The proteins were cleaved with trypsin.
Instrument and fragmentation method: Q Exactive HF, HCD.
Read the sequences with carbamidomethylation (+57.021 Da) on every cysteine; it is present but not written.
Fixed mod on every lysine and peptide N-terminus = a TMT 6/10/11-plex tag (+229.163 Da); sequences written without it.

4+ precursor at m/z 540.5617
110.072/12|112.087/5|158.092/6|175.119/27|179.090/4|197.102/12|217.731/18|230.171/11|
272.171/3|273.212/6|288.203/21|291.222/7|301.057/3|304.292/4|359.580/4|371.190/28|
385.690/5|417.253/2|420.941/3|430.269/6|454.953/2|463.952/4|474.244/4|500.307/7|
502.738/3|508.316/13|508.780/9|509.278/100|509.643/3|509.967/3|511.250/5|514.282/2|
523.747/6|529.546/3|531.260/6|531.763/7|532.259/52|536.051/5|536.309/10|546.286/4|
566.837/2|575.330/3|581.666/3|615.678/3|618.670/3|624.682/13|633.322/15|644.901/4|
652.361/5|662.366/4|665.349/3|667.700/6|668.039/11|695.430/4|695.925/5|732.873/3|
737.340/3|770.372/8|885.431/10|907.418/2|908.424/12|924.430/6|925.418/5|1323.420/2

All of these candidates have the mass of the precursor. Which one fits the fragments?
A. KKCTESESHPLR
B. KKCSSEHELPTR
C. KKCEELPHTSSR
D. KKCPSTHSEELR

Pick D, KKCPSTHSEELR. b and y ions matched: 4 for A, 2 for B, 2 for C and 15 for D.

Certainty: 0.99
Peak assignments: [(175.12, "y1"), (288.20, "y2"), (417.25, "y3"), (546.29, "y4"), (633.32, "y5"), (770.37, "y6"), (385.69, "y6^2"), (644.90, "b5^2"), (430.27, "b5^3"), (695.43, "b6^2"), (463.95, "b6^3"), (509.64, "b7^3"), (581.67, "b9^3"), (624.68, "b10^3"), (662.37, "b11^3"), (158.09, "y1-NH3"), (536.05, "precursor-H2O^4"), (536.31, "precursor-NH3^4"), (110.07, "imm(H)"), (112.09, "imm(R-NH3)"), (230.17, "tag ion"), (695.93, "b6^2 13C")]